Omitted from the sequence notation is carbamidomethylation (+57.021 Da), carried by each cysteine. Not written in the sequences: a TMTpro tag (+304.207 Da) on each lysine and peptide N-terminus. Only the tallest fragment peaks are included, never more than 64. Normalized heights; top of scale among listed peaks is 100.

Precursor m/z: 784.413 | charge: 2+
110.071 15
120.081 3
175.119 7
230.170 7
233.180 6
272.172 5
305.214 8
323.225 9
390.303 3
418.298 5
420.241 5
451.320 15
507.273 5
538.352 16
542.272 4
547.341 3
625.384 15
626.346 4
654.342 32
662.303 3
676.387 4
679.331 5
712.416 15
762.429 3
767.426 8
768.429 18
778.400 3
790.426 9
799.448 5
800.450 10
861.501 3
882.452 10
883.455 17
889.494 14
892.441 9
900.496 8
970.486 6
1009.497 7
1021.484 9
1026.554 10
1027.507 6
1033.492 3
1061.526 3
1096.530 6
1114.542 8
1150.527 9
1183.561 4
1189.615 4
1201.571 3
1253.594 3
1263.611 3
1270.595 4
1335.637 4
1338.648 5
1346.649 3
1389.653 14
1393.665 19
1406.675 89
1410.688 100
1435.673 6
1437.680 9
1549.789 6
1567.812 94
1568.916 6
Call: LEENVHYFGR
ID confidence: high, 99%
PTMs: only the fixed ones | Precursor neutral mass: 1566.811 Da
Marked peaks: immonium H 110.071; immonium F 120.081; y1 175.119; whole tag 305.214; a1 390.303; b1 418.298; y4 542.272; b2 547.341; y5-NH3 662.303; b3 676.387; y5 679.331; a4 762.429; y6 778.400; b4 790.426; a5 861.501; b5 889.494; y7 892.441; y8 1021.484; b6 1026.554; y9 1150.527; b7 1189.615; p 1567.812
Further peaks fit a co-eluting peptide: DSFIDSGSSSCTSSSSK [z=3] - y1 451.320; b2 507.273; y2 538.352; y3 625.384; b3 654.342; y4 712.416; b4 767.426; y5 799.448; b5 882.452; y6 900.496

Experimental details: The sample is from Rattus norvegicus. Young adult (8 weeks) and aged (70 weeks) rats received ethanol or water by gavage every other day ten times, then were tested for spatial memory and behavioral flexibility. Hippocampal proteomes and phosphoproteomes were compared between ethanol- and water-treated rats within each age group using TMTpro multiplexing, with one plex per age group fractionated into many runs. The sample: material: hippocampus; time: aged (70 weeks old at start); tmt mix: ethanol gavage and water gavage rats; fraction: 21. The peptides come from proteins digested with trypsin. The mass spectrometer was Q Exactive HF.